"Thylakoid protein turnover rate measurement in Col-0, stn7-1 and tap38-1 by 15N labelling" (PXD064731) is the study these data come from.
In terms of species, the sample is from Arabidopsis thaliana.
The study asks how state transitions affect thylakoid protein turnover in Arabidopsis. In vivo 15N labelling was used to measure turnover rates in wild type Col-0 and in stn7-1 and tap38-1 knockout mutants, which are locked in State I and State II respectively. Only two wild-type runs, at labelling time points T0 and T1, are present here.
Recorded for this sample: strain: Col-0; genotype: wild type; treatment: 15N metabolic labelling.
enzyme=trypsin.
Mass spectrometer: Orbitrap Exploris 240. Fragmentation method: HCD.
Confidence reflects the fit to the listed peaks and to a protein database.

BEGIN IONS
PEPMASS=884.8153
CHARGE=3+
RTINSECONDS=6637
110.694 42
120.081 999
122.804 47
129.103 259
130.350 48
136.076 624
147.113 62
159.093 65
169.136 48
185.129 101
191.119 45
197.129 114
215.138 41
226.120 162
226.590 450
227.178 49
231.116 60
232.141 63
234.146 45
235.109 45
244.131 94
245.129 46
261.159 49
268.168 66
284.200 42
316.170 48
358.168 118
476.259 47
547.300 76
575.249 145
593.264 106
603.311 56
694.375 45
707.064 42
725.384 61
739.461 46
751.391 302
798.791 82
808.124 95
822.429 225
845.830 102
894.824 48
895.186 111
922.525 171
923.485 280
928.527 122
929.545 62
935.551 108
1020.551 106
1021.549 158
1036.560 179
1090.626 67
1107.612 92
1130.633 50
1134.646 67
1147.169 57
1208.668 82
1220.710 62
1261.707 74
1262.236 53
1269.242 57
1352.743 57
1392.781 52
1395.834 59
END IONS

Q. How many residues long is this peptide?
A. 27 residues.

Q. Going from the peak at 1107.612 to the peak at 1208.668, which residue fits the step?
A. Taking the difference yields 101.056, in agreement with threonine (T), residue mass 101.048.

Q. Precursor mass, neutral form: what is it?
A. That works out to 2651.424 Da: (m/z − 1.00728) × 3.

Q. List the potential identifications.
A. YGDGTVPLSLSLGALTAITAGFAMIGR
How sure: very high
Other candidates: none

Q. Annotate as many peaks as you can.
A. 120.081 -> immonium F, 136.076 -> immonium Y, 185.129 -> int AL, 197.129 -> int VP, 215.138 -> int LT, 232.141 -> y(2), 316.170 -> int AMI, 476.259 -> y(4), 547.300 -> y(5), 575.249 -> b(6)-H2O, 593.264 -> b(6), 694.375 -> y(6), 725.384 -> y(15)^2, 751.391 -> y(7), 822.429 -> y(8), 923.485 -> y(9), 1036.560 -> y(10), 1107.612 -> y(11), 1130.633 -> y(23)^2, 1208.668 -> y(12), 1392.781 -> y(14)